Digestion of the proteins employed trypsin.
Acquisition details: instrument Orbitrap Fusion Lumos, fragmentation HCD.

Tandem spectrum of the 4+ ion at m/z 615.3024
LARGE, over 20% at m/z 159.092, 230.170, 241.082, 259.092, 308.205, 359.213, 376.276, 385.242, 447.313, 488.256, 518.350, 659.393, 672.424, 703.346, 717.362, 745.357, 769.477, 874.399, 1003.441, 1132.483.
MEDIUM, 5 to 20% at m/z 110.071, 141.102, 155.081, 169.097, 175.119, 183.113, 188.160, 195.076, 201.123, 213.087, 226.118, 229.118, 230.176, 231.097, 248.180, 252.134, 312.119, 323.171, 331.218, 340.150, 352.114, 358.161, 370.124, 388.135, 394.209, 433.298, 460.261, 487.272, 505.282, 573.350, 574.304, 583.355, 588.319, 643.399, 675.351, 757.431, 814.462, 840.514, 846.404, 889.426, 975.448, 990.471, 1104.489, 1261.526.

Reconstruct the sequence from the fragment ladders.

A precursor at m/z 615.3024 with charge 4+ means a neutral mass of 2457.180 Da.

From the C-terminus, the y series, with water plus one proton (19.018) as its origin:
y1 376.276: +357.258 = K(+229.16)
y2 447.313: +71.037 = A
y3 518.350: +71.037 = A
y5 672.424: +154.074 = a gap (could be G + P, in either order)
y6 769.477: +97.053 = P
y7 840.514: +71.037 = A
Step from the last y ion to MH+: 1617.67 = residues not identified by this step

Starting from a proton (1.007), the b series reads from the N-terminus:
b1 359.213: +358.206 = E with the terminal +229.16
b2 488.256: +129.043 = E
b4 745.357: +257.101 = a gap (could be A + W, or C(+57.02) + P, or E + Q, in either order)
b5 874.399: +129.042 = E
b6 1003.441: +129.042 = E
b7 1132.483: +129.042 = E
b8 1261.526: +129.043 = E

Across the two ladders, b 1261.526 to the complement of y 840.514: 357.16 = residues not identified by this step

Putting the steps together: (+229.16)-EE[257.101]EEEE[357.16]AP[154.074]AAK(+229.16). This is not a full sequence.

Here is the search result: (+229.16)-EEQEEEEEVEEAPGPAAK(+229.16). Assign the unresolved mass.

The gap of 257.101 is QE, calculated 257.101.
The gap of 357.16 is VEE, calculated 357.154.
The gap of 154.074 is GP, calculated 154.074.
Peptide mass: 2457.180 Da (calculated).

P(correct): 99%
Matched peaks: 376.276 is y1; 447.313 is y2; 518.350 is y3; 308.205 is y4^2+; 672.424 is y5; 769.477 is y6; 385.242 is y6^2+; 840.514 is y7; 359.213 is b1; 488.256 is b2; 745.357 is b4; 874.399 is b5; 1003.441 is b6; 1132.483 is b7; 1261.526 is b8; 331.218 is a1; 460.261 is a2; 588.319 is a3; 717.362 is a4; 846.404 is a5; 975.448 is a6; 1104.489 is a7; 141.102 is internal AP-CO; 155.081 is internal PG; 169.097 is internal AP; 201.123 is internal EV-CO; 226.118 is internal APG; 229.118 is internal EV; 231.097 is internal EE-CO; 241.082 is internal EE-H2O; 252.134 is internal PGP; 259.092 is internal EE; 323.171 is internal APGP; 340.150 is internal EEV-H2O; 358.161 is internal EEV; 370.124 is internal EEE-H2O; 388.135 is internal EEE; 394.209 is internal PGPAA; 230.170 is whole tag